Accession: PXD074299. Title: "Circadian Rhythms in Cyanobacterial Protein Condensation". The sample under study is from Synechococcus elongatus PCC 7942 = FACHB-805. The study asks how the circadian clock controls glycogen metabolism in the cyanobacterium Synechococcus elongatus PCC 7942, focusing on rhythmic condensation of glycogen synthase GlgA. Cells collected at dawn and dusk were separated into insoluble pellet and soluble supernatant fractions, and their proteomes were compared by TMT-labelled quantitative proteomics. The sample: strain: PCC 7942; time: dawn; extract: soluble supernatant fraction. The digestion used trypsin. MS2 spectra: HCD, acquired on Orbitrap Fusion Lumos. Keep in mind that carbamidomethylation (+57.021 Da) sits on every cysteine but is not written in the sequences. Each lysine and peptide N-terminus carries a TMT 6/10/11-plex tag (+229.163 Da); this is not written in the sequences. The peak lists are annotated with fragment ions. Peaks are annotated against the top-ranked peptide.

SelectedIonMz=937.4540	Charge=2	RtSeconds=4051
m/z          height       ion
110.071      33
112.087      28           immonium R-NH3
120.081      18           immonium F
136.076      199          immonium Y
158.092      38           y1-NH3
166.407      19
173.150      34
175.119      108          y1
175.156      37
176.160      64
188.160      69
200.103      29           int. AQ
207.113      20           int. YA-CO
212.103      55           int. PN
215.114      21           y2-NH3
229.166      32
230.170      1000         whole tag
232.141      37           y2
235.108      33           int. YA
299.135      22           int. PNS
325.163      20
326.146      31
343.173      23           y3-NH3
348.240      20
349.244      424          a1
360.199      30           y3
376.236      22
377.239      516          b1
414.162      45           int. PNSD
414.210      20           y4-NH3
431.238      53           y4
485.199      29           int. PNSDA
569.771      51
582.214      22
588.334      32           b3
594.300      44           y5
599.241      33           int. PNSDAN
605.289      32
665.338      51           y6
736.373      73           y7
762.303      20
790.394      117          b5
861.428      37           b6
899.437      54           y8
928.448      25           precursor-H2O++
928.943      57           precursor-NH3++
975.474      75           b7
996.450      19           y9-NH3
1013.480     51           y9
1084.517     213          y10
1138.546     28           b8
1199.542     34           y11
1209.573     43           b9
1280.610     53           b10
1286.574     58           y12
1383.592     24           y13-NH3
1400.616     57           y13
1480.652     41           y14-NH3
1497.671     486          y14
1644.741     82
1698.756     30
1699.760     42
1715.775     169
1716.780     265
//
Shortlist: {"FPNSDANYAAYAQGR": "confident, 99%"}
Modifications: only the fixed ones
Molecular formula: C80[13C]4H121N22[15N]O26
Theoretical neutral mass: 1872.8958 Da
Error: -1.2 ppm
Share of listed intensity explained: 80%
Protein: Extracellular solute-binding protein, family 3 (Synpcc7942_0246, Q31RP1)
Taxon: Synechococcus elongatus
Neutral mass: 1872.893 Da
Order not shown by the fragments: none